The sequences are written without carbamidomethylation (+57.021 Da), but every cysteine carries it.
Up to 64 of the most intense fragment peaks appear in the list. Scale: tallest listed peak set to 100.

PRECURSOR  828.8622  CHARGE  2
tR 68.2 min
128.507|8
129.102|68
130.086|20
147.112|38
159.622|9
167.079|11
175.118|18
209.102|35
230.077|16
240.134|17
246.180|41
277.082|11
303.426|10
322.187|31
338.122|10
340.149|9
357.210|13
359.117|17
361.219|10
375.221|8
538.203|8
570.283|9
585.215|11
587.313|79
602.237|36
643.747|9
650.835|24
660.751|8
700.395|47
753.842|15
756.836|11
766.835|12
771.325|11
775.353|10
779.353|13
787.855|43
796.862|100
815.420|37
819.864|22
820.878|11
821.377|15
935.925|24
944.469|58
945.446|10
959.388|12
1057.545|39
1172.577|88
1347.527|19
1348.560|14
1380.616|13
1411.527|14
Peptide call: EM[Oxidation]GSYALNNYTEVK with a sodium ion in place of a proton (+21.982 Da) (unlocalised), probability 25%
Precursor neutral mass: 1655.710 Da
What each peak is: {"y1-H2O": 129.102, "y2": 246.180, "y1": 147.112, "parent-H2O++": 819.864, "y1-NH3": 130.086, "b12-CH4SO": 1347.527, "b12": 1411.527, "y12": 1380.616, "b2": 277.082, "y6": 775.353}

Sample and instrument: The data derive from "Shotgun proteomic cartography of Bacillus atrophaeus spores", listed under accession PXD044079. Material from Bacillus atrophaeus ATCC 9372 was analysed. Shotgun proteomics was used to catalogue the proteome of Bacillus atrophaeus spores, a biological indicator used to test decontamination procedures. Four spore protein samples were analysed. Recorded for this sample: strain: ATCC 9372; material: spores; extract: SDS-PAGE single band, trypsin digest. The peptides result from digestion with trypsin. Data acquired on Q Exactive HF.